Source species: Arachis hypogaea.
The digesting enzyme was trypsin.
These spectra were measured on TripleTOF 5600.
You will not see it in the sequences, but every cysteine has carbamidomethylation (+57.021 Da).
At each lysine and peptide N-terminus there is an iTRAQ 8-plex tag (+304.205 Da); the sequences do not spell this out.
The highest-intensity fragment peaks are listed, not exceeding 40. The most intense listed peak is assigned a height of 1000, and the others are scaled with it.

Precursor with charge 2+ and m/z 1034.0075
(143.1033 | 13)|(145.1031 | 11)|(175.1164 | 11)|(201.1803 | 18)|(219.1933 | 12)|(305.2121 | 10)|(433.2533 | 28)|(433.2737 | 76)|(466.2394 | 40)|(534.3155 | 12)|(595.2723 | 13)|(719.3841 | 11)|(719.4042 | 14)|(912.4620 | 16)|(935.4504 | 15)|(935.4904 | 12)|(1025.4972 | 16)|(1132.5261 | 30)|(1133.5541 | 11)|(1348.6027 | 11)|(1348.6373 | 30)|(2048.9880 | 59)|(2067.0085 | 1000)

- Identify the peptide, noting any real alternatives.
  QTGQSEGYGFIEFGSR (0.99)

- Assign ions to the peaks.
  2067.01	p
433.27	b1
466.24	y4
1132.53	y10
912.46	y8
1025.50	p-NH3++
719.40	b4
595.27	y5
534.32	b2
935.49	b6
175.12	y1
1348.60	y12
305.21	tag ion

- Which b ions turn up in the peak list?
  b1, b2, b4 and b6.

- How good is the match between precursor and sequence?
  Against the calculated m/z of 1034.0079, the error is -0.4 ppm.